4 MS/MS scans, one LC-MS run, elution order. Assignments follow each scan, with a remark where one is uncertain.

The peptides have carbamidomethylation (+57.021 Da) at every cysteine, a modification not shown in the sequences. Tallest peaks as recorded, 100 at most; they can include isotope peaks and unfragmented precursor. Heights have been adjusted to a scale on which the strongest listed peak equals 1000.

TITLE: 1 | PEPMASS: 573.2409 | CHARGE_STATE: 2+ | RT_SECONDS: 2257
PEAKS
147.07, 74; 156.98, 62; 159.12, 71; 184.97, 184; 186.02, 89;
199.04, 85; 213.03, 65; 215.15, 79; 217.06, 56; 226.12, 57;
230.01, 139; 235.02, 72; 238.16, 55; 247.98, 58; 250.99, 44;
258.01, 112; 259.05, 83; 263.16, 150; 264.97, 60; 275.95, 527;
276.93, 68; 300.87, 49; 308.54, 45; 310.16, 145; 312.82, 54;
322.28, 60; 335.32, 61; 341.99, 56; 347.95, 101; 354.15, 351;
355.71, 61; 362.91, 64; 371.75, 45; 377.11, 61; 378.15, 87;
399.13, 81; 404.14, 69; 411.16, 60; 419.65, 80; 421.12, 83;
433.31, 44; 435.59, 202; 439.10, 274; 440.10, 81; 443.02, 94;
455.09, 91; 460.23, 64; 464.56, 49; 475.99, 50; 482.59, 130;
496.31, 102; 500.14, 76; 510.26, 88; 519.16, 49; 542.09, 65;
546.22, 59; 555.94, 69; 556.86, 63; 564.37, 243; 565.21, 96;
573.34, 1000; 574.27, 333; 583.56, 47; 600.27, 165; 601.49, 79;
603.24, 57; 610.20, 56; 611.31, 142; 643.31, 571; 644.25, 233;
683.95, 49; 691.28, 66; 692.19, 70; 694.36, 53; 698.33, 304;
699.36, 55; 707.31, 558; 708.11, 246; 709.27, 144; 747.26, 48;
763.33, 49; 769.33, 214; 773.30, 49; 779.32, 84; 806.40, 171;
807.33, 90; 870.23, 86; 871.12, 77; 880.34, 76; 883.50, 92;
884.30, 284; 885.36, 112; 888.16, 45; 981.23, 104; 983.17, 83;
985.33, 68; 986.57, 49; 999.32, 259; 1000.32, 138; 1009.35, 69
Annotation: 147.07 -> y1+ +K | 310.16 -> y2+ +Y | 439.10 -> y3+ +E | 985.33 -> y7+ | 247.98 -> b2+ +CS | 707.31 -> b5+ +SWW | 999.32 -> b7+ +EY | 230.01 -> b2-H2O+ | 981.23 -> b7-H2O+ | 564.37 -> p-H2O++ | 159.12 -> immonium W | 440.10 -> y3+ 13C | 1000.32 -> b7+ 13C
Rank 1: CSSWWEYK (55%)
Neutral mass: 1144.467 Da

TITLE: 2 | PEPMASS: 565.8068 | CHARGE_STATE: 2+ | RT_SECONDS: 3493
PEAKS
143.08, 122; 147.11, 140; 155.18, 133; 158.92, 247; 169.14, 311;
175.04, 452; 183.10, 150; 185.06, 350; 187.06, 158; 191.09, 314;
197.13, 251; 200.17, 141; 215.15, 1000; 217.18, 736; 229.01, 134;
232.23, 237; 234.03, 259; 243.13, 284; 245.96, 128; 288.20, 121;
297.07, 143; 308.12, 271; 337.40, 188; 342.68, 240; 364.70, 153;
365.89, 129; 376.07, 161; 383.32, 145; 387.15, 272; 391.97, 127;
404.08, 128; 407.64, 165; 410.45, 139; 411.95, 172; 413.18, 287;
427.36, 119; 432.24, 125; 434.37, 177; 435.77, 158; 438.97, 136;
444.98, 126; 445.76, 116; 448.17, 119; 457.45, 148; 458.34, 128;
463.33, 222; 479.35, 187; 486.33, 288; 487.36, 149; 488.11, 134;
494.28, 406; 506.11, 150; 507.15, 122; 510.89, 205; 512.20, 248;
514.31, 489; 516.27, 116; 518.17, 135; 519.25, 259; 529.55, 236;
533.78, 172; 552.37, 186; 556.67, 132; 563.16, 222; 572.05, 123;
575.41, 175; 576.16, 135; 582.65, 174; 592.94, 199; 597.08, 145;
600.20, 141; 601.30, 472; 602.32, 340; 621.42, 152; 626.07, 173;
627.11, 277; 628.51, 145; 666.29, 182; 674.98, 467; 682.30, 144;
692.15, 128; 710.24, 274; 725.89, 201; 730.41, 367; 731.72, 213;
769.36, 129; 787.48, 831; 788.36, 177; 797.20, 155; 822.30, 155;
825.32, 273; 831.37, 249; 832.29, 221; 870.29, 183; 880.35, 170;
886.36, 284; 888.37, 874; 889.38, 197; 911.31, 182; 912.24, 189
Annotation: 175.04 -> y1+ +R | 387.15 -> y3+ +LV | 486.33 -> y4+ +V | 601.30 -> y5+ +D | 730.41 -> y6+ +E | 787.48 -> y7+ +G | 888.37 -> y8+ +T | 243.13 -> b2+ +EL | 769.36 -> y7-H2O+ | 512.20 -> b5-H2O+ | 215.15 -> a2+ | 556.67 -> p-H2O++ | 788.36 -> y7+ 13C | 889.38 -> y8+ 13C
Rank 1: ELTGEDVLVR (95%)
PTMs: none
Error: +1.0 ppm
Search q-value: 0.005
Neutral mass: 1129.599 Da
Order not shown by the fragments: E1-L2, L8-V9

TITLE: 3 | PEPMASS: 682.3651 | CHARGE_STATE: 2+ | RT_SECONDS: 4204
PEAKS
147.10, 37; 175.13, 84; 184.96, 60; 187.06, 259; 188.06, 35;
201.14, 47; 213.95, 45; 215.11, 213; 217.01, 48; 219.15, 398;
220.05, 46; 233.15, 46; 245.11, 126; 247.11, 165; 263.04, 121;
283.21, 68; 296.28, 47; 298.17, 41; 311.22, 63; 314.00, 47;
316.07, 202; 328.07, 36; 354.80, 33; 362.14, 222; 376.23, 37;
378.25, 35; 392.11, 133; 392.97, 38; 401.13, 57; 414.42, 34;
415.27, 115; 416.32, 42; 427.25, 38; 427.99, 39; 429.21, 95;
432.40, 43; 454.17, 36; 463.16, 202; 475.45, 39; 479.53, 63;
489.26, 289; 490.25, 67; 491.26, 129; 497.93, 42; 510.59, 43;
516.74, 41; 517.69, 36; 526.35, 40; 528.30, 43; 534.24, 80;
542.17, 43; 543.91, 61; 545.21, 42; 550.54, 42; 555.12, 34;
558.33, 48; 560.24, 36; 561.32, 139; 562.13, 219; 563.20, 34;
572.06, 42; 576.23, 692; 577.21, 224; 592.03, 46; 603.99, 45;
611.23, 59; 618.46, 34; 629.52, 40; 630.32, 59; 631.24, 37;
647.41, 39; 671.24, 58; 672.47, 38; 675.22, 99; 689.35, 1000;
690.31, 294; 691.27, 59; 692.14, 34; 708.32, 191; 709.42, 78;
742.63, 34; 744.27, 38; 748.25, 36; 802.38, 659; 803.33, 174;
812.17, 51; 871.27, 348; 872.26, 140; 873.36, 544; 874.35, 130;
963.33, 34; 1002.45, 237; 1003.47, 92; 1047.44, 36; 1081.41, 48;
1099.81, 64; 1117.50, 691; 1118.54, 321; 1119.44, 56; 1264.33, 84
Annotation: 175.13 -> y1+ +R | 545.21 -> y4+ +LAW | 873.36 -> y7+ +ISQ | 1117.50 -> y9+ +ML | 1264.33 -> y10+ +M[+15.9949] | 247.11 -> b2+ +VM[+15.9949] | 378.25 -> b3+ +M | 491.26 -> b4+ +L | 415.27 -> y3-NH3+ | 528.30 -> y4-NH3+ | 802.38 -> b7-NH3+ | 219.15 -> a2+ | 463.16 -> a4+ | 416.32 -> y3-NH3+ 13C | 803.33 -> b7-NH3+ 13C | 874.35 -> y7+ 13C | 1118.54 -> y9+ 13C
Rank 1: VM[+15.9949]MLISQLAWR (90%)
PTMs: oxidation on M2
Error: +0.3 ppm
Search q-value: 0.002
Neutral mass: 1362.716 Da
Order not shown by the fragments: I5-Q7, L8-W10

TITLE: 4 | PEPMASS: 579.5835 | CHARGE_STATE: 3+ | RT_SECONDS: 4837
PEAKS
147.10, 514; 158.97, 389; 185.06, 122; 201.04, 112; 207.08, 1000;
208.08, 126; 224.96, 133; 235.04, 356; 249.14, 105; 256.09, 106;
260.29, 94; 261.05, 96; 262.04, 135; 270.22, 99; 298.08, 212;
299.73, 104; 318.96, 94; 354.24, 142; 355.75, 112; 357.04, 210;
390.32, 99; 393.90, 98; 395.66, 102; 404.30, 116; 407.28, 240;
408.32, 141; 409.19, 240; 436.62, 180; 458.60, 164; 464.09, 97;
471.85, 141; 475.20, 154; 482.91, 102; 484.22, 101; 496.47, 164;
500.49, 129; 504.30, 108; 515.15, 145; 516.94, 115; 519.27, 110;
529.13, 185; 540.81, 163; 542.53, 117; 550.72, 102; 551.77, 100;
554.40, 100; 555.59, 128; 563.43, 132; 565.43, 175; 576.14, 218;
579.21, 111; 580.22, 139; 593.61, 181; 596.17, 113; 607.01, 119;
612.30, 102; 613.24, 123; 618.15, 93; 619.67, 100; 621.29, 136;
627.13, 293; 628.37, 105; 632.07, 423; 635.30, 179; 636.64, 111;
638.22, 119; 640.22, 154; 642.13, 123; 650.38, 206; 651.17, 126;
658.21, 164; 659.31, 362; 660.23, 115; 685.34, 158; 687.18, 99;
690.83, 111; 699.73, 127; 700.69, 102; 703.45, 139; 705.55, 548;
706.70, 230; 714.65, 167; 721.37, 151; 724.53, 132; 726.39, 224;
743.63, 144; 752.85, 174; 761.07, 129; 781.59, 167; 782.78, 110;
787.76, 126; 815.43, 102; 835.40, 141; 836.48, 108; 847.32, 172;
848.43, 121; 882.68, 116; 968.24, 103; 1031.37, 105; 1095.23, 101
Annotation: no ion series assigned
Rank 1: none found
Neutral mass: 1735.729 Da

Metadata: Peptides were produced with trypsin as the protease. Acquisition details: instrument Orbitrap Fusion, fragmentation HCD. Fragment tolerance: 0.5 m/z.